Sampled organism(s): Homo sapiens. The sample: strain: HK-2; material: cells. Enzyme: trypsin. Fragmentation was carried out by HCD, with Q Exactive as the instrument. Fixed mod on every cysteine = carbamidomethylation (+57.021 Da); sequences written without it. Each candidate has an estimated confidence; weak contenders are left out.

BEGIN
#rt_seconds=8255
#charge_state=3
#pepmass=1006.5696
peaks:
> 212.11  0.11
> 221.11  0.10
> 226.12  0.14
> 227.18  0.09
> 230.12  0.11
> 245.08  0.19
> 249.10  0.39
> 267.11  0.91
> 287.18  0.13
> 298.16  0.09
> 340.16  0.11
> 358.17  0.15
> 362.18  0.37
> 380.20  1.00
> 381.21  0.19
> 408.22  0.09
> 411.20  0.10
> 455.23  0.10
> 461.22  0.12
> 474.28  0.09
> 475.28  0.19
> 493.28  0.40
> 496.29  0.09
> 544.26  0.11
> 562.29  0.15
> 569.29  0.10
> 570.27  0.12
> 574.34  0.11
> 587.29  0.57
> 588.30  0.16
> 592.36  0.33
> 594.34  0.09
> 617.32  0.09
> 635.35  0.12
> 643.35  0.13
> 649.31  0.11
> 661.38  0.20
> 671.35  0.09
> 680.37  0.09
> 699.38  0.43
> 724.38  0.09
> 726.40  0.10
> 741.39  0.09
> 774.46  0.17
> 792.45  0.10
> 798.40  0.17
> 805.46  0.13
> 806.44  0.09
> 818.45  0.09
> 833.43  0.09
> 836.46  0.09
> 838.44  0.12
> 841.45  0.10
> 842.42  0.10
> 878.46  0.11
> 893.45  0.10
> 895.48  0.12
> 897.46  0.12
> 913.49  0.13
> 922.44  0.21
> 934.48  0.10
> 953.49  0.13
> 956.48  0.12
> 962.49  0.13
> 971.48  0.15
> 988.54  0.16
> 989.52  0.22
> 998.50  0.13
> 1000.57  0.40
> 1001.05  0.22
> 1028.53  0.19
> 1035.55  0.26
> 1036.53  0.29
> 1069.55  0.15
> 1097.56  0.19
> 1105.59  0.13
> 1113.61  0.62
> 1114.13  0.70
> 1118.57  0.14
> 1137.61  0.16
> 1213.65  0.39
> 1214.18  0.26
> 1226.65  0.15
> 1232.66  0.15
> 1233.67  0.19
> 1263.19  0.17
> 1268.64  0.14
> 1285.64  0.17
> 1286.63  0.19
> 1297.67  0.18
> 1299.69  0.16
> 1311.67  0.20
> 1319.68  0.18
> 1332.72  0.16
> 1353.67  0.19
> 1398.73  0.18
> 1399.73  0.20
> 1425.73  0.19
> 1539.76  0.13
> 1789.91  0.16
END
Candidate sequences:
1. EHLLVSIPLLINHLQAESIVVHTYAAH (confidence 90%)
Mods: none
Chemical formula: C139H221N37O38
Precursor error: +12.3 ppm
Intensity explained: 39%
Backbone bonds with an ion: 15 of 26
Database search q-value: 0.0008
Neutral mass: 3016.687 Da
Specificity: one end was not made by the enzyme
Residues the ladder does not order: E1-H2, S6-I7, P8-I11, H13-L14, S18-I19, V21-T23, A25-H27
Ions assigned: b3+ = 380.20, b2+ = 267.11, y20++ = 1113.61, b4+ = 493.28, prec-H2O+++ = 1000.57, b2-H2O+ = 249.10, y22++ = 1213.65, b3-H2O+ = 362.18, b5+ = 592.36, b6-H2O+ = 661.38, y10+ = 1097.56, b4-H2O+ = 475.28, y13+ = 1425.73, y12+ = 1297.67, b7-H2O+ = 774.46, y23++ = 1263.19, y7+ = 798.40, y16+ = 1789.91, y11+ = 1226.65, y8+ = 897.46, y15++ = 838.44, y4+ = 461.22, y5-H2O+ = 544.26, b5-H2O+ = 574.34, b7+ = 792.45, y3+ = 298.16